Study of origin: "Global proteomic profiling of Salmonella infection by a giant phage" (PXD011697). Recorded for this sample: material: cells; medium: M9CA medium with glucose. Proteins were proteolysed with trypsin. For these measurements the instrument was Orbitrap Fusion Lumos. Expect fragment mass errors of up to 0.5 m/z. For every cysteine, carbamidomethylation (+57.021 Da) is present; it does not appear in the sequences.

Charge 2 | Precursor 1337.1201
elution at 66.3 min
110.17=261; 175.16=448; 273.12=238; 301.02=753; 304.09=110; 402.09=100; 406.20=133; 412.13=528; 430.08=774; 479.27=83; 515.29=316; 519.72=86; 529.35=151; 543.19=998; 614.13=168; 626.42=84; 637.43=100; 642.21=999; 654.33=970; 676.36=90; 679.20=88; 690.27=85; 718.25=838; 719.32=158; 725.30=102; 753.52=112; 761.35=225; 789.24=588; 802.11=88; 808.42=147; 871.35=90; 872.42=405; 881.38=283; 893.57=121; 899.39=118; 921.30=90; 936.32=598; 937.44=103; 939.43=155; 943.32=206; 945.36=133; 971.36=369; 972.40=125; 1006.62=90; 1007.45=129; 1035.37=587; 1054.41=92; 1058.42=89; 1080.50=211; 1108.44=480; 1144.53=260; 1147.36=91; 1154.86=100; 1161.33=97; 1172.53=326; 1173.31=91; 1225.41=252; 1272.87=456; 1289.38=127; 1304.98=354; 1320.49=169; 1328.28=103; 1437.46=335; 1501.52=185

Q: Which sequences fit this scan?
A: HYEIVFM(+15.99)VHPDQSEQVPGM(+15.99)IER (99%)

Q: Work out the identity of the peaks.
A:
175.16,y1 +R
304.09,y2 +E
718.25,y6
945.36,y8 +QV
1161.33,y10 +SE
1289.38,y11 +Q
1501.52,y13 +PD
943.32,y16 2+ +M(+15.99)VH
301.02,b2 +HY
430.08,b3 +E
543.19,b4 +I
642.21,b5 +V
789.24,b6 +F
936.32,b7 +M(+15.99)
1035.37,b8 +V
1172.53,b9 +H
412.13,b3-H2O
273.12,a2
402.09,a3
761.35,a6
1007.45,a8
1144.53,a9 or y10-NH3
1328.28,parent-H2O 2+
719.32,y6 iso1
937.44,b7 iso1

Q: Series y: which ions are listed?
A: y1, y2, y6, y8, y10, y11, y13 and y16.